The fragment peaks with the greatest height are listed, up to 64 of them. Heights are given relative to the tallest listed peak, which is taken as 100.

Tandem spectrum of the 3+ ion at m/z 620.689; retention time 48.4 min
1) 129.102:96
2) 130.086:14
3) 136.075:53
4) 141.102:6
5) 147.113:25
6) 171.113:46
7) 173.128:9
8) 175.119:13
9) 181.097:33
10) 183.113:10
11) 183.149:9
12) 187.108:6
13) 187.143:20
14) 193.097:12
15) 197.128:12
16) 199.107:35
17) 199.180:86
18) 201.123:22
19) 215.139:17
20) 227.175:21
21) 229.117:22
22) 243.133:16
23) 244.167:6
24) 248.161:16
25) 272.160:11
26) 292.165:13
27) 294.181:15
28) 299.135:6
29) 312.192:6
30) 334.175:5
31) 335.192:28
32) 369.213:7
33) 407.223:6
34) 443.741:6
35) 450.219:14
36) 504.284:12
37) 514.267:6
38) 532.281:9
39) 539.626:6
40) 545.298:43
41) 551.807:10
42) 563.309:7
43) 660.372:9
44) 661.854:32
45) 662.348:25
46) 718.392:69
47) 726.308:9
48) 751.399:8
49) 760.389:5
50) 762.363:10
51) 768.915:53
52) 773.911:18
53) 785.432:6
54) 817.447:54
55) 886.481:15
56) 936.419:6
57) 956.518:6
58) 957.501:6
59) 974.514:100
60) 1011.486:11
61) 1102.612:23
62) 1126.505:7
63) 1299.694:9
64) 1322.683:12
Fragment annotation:
y1 +K	147.113
y2 +T	248.161
y3 +S	335.192
y4 +D	450.219
y5 +L	563.309
y9	974.514
y10 +K	1102.612
y10^2+	551.807
y12 +GY	1322.683
y12^2+	661.854
y13^2+ +L	718.392
y14^2+ +T	768.915
y15^2+ +P	817.447
b2 +II	227.175
y1-18	129.102
y1-17	130.086
y5-18	545.298
a2	199.180
int. LG	171.113
int. SL-28	173.128
int. PT-18	181.097
int. SL-18	183.113
int. TL-28	187.143
int. TL-18	197.128
int. PT	199.107
int. SL	201.123
int. TL	215.139
int. LD	229.117
int. TLG	272.160
int. YK	292.165
int. IPT-18	294.181
int. PNS	299.135
int. IPT	312.192
int. LGY	334.175
int. PTLG	369.213
int. PTLGYK	660.372
imm(Y)	136.075
ID: IIPTLGYKPNSLLDSTK
Confidence in the match: very strong, 99%
Modified residues: none
Theoretical neutral mass: 1859.0404 Da
Backbone bonds with an ion: 11 of 16
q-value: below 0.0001

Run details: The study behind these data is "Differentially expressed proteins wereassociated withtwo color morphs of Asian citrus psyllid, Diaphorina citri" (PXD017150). The biological material was derived from Diaphorina citri. Enzyme: trypsin. MS instrument: Q Exactive.